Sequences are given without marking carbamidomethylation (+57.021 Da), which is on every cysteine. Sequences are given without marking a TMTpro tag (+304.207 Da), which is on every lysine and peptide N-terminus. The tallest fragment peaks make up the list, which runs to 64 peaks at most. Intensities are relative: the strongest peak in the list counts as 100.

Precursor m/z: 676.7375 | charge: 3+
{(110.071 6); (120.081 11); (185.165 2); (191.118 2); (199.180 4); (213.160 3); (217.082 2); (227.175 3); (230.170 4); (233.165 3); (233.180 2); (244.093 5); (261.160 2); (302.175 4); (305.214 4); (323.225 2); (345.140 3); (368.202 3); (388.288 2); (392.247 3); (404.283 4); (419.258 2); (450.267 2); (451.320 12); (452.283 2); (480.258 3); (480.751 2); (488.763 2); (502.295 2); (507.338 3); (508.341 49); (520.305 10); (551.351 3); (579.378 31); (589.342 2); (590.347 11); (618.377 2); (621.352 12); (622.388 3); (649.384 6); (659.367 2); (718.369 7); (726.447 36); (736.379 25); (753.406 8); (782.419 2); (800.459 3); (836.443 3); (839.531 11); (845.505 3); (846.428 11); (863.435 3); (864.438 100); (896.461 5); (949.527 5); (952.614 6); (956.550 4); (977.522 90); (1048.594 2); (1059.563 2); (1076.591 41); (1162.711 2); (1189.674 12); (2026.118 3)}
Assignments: 451.320 (y1) | 508.341 (y2) | 579.378 (y3) | 726.447 (y4) | 839.531 (y5) | 952.614 (y6) | 392.247 (b1) | 520.305 (b2) | 621.352 (b3) | 736.379 (b4) | 864.438 (b5) | 977.522 (b6) | 1076.591 (b7) | 1189.674 (b8) | 502.295 (b2-H2O) | 718.369 (b4-H2O) | 846.428 (b5-H2O) | 1059.563 (b7-NH3) | 836.443 (a5) | 949.527 (a6) | 1048.594 (a7) | 185.165 (internal-LV-CO) | 199.180 (internal-LI-CO) | 213.160 (internal-LV) | 217.082 (internal-TD) | 227.175 (internal-LI) | 233.165 (internal-IF-CO) | 244.093 (internal-DQ) | 261.160 (internal-IF) | 345.140 (internal-QTD) | 120.081 (imm(F)) | 305.214 (intact tag)
Peptide: SQTDQLVLIFAGK, secure
Formula: C80[13C]14H156N18[15N]4O26; Precursor error: -0.3 ppm; Explained intensity: 83%; Bond coverage: 12 of 12; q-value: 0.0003; Precursor neutral mass: 2027.191 Da

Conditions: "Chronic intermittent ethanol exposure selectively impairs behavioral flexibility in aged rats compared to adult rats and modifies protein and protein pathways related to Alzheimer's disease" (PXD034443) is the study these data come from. The analysed material came from Rattus norvegicus. The protease here was trypsin. The instrument in this experiment was Q Exactive HF.